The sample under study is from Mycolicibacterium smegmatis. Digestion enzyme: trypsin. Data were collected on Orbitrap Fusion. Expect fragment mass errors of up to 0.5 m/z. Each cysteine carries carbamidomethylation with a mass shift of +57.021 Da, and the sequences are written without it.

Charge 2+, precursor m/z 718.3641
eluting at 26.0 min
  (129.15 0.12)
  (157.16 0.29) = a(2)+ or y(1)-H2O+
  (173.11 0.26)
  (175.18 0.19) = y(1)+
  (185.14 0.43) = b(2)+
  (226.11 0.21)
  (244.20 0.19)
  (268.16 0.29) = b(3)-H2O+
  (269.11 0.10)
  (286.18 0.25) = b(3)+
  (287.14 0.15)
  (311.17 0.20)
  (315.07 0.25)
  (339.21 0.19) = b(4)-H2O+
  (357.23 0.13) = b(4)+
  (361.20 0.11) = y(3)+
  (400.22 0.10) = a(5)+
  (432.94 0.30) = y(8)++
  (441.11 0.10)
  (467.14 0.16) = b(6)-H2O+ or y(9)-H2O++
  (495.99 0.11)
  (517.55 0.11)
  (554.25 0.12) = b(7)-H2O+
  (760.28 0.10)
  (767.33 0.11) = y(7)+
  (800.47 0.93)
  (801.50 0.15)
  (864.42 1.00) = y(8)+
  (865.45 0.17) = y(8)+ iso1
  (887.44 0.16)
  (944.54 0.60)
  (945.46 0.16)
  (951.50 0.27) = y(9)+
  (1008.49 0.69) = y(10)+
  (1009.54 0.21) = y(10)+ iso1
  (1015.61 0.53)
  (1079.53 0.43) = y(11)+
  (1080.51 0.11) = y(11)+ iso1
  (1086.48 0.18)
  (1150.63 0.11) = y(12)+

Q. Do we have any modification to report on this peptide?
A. Yes. Present: oxidation on M12.

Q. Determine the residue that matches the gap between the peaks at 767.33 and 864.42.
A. The separation is 97.09, consistent with proline (P) at residue mass 97.05.

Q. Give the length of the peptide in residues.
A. Residues: 15.

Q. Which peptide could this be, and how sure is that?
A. LATAAGSPSTAM[Oxidation]SVR (prob. 99%)

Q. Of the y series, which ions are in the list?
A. y1, y3, y7, y8, y9, y10, y11 and y12.

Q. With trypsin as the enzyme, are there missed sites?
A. Missed cleavages: none.